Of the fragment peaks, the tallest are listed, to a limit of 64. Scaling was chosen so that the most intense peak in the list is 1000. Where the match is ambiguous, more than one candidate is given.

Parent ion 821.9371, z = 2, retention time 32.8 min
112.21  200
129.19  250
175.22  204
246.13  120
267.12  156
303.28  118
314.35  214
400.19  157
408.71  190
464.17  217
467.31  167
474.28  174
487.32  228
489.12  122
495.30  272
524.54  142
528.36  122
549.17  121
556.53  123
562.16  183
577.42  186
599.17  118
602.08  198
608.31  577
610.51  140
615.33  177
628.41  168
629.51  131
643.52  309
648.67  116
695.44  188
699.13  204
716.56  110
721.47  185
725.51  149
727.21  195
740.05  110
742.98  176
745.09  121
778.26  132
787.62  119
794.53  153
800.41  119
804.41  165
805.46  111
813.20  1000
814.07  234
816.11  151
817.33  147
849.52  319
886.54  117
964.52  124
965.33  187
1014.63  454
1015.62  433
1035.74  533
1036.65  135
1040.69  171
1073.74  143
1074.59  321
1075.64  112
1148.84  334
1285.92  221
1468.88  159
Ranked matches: {"GTAQHIADKYAQLAR": 0.99}
Molecular formula: C71H115N23O22; Calculated mass: 1641.8587 Da; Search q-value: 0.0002
Fragment assignments:
  175.22 y1
  246.13 y2
  467.31 a5
  487.32 y4
  495.30 b5
  608.31 b6
  643.52 y11^2+
  721.47 y6
  742.98 y13^2+
  794.53 b8
  813.20 prec-18^2+
  849.52 y7
  964.52 y8
  1035.74 y9
  1036.65 y9 isotope
  1148.84 y10
  1285.92 y11
  1468.88 b14

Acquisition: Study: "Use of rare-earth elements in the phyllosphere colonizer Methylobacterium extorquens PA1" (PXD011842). Origin (species): Methylorubrum extorquens PA1. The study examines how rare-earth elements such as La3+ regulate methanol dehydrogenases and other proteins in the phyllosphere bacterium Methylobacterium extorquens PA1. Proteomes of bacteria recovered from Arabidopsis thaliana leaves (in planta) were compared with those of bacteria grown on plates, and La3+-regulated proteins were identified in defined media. Conditions of this sample: strain: PA1; material: bacterial cells. Cleaved with trypsin. Which instrument and fragmentation? Orbitrap Fusion and HCD. MS2 resolution: low (0.5 m/z tolerance).